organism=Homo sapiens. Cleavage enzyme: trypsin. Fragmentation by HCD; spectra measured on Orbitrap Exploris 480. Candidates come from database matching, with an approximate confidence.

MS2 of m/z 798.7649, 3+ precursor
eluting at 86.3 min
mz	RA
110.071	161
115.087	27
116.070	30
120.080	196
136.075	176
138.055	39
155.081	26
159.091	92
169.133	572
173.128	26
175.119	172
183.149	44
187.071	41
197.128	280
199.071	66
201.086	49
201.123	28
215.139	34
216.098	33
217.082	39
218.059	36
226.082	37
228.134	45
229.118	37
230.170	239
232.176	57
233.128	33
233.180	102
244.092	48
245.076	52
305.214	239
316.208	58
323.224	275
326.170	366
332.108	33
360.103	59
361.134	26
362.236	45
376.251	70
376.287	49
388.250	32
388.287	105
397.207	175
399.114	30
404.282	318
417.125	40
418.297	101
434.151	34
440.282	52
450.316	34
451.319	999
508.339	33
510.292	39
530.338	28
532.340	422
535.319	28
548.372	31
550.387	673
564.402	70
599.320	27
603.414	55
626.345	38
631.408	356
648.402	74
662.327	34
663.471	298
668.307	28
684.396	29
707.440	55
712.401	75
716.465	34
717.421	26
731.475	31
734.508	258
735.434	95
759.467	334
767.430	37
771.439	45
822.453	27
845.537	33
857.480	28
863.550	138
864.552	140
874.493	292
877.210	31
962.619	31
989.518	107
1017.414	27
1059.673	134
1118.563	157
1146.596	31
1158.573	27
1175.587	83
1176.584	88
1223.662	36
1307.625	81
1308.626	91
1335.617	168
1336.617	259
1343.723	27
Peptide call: [TMTpro]-VQVQDN[Deamidated]EGC[Carbamidomethyl]PVEALVK[TMTpro] [99%]
Explained intensity: 69%
Bonds covered: 15 of 15
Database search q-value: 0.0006
Measured neutral mass: 2393.273 Da
Residues whose order the peaks leave open: none
Ion assignments: 169.133 [internal PV-CO], 187.071 [internal EG], 197.128 [internal PV], 201.086 [internal EA], 201.123 [internal VE-CO], 216.098 [internal QD-CO], 217.082 [internal N[Deamidated]E-CO], 218.059 [internal GC[Carbamidomethyl]], 228.134 [internal QV], 229.118 [internal VE], 244.092 [internal QD], 245.076 [internal N[Deamidated]E], 305.214 [tag ion], 326.170 [internal PVE], 360.103 [internal DN[Deamidated]E], 376.287 [a1], 397.207 [internal PVEA], 404.282 [b1], 417.125 [internal DN[Deamidated]EG], 451.319 [y1], 510.292 [internal PVEAL], 530.338 [y7^2], 532.340 [b2], 550.387 [y2], 603.414 [a3], 631.408 [b3], 663.471 [y3], 731.475 [a4], 734.508 [y4], 759.467 [b4], 845.537 [y5-H2O], 863.550 [y5], 864.552 [y5 iso1], 874.493 [b5], 962.619 [y6], 989.518 [b6], 1059.673 [y7], 1118.563 [b7], 1175.587 [b8], 1176.584 [b8 iso1], 1307.625 [a9], 1308.626 [a9 iso1], 1335.617 [b9], 1336.617 [b9 iso1]